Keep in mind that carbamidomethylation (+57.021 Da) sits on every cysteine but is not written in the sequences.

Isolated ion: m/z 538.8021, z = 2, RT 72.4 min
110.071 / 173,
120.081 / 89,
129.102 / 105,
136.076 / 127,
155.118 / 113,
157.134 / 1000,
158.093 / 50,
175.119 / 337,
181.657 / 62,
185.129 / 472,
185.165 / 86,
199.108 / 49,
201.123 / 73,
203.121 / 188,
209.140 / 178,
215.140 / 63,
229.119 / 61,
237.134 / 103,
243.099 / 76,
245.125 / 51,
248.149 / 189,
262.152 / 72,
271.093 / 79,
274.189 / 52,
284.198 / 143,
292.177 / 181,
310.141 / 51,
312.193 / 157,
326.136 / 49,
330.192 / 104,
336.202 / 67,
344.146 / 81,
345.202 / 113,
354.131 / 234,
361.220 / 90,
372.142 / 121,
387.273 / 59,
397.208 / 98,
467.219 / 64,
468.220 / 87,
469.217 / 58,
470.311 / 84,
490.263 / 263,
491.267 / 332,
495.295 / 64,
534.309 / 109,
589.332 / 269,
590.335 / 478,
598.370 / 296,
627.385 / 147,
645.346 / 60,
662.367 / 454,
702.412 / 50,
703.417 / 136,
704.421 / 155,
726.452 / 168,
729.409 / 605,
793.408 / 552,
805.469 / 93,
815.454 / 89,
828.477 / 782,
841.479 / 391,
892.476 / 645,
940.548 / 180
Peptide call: AIVMQM[+15.9949]LVR
Assignment confidence: 0.99
Modifications: oxidation on M6; Molecular formula: C46H85N13O12S2; Calculated monoisotopic mass: 1075.5882 Da; Precursor mass error: +1.3 ppm; Matched intensity: 48%; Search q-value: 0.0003; Taxon: Mycobacterium tuberculosis
Marked peaks:
a2	157.134
y7-CH4SO	828.477
y7	892.476
y6-CH4SO	729.409
y6	793.408
b2	185.129
y5	662.367
y1	175.119
y5-CH4SO	598.370
b3	284.198
y4	534.309
y6++	397.208
y4-CH4SO	470.311
y5-NH3	645.346
y3	387.273
y2	274.189
y1-NH3	158.093
Likely co-fragmented peptide: HVDVPELLR/2 at m/z 539.31, with b2 237.134, y5 627.385, y6 726.452, y7 841.479, y8 940.548

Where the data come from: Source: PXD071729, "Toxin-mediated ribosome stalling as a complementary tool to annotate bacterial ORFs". This one is from Mycobacterium tuberculosis H37Rv. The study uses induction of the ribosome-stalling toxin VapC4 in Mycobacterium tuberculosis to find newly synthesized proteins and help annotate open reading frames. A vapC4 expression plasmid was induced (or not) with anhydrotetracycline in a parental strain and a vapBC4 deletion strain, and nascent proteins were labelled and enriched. Proteolysis: trypsin. These spectra were measured on Orbitrap Eclipse.